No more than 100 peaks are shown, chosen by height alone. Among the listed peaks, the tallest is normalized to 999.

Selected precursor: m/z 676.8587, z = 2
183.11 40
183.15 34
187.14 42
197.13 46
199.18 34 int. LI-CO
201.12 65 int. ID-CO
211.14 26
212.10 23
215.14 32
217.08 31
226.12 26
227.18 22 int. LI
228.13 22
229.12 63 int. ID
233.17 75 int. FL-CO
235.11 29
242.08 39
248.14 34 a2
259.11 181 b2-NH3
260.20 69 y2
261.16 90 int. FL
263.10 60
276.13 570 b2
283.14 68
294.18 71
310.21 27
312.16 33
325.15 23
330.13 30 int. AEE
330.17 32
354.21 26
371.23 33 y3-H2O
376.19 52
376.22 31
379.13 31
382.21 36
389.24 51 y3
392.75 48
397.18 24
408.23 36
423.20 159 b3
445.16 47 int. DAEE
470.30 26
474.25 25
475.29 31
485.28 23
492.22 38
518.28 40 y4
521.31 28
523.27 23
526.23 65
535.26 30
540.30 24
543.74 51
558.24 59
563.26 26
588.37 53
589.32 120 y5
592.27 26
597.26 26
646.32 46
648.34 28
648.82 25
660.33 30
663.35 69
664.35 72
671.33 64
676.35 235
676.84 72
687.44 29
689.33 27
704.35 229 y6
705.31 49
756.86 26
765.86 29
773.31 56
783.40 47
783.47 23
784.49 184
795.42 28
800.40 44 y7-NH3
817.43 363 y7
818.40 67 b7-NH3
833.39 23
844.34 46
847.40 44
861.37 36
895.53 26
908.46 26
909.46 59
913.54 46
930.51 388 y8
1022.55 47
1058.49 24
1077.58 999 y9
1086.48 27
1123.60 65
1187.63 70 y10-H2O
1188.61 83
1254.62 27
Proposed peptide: FQFLIDAEELK (high)
PTMs: none; Elemental formula: C64H97N13O19; Calculated mass: 1351.7024 Da; Error: +0.4 ppm; Backbone bonds with an ion: 8 of 10; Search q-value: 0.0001; Observed mass: 1351.703 Da; Order not fixed by the main ion series: F1-Q2, L10-K11

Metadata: Sample origin: Saccharomyces cerevisiae. Sample conditions: material: affinity pull-down eluate. Protease: trypsin. Run on Orbitrap Fusion Lumos. Peaks come from MaxQuant's processed lists, in which most multiply charged fragments are given as 1+.